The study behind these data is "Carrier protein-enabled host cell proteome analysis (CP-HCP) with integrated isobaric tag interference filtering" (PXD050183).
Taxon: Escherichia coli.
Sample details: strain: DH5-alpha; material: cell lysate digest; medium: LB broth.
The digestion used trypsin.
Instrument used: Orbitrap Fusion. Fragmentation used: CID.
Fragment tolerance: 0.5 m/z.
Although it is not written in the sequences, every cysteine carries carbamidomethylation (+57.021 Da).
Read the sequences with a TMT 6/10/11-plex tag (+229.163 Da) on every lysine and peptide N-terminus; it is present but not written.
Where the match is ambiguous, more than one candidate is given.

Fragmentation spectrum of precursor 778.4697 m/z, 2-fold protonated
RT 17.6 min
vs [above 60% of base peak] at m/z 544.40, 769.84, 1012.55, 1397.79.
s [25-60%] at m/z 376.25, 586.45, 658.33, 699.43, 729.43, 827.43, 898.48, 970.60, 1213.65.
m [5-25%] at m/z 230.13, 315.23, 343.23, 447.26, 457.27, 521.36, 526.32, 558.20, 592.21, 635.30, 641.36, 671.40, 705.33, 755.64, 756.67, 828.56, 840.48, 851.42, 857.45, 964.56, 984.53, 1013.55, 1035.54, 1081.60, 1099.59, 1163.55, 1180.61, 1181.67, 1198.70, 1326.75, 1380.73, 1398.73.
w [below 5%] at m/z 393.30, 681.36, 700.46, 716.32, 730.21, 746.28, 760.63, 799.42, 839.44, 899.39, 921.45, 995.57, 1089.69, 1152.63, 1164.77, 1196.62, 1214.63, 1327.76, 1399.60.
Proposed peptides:
#1 INELQANPAK [0.99]
Theoretical neutral mass: 1554.9135 Da
Mass error: +7.3 ppm
Matched intensity: 74%
Source protein: Transketolase 2 (tktB, P33570)
Organism: Escherichia coli
Order not fixed by the main ion series: none
Fragment annotation: 315.23 is a1, 343.23 is b1, 376.25 is y1, 447.26 is y2, 457.27 is b2, 526.32 is y3-H2O, 544.40 is y3, 558.20 is a3, 586.45 is b3, 641.36 is y4-NH3, 658.33 is y4, 671.40 is a4, 681.36 is b4-H2O, 699.43 is b4, 700.46 is b4 13C, 729.43 is y5, 769.84 is prec-H2O 2+, 799.42 is a5, 827.43 is b5, 828.56 is b5 13C, 839.44 is y6-H2O, 840.48 is y6-NH3, 857.45 is y6, 898.48 is b6, 899.39 is b6 13C, 970.60 is y7, 984.53 is a7, 995.57 is b7-NH3, 1012.55 is b7, 1013.55 is b7 13C, 1081.60 is y8-H2O or a8, 1099.59 is y8, 1152.63 is a9, 1163.55 is b9-NH3, 1180.61 is b9, 1181.67 is b9 13C, 1196.62 is y9-NH3, 1213.65 is y9, 1214.63 is y9 13C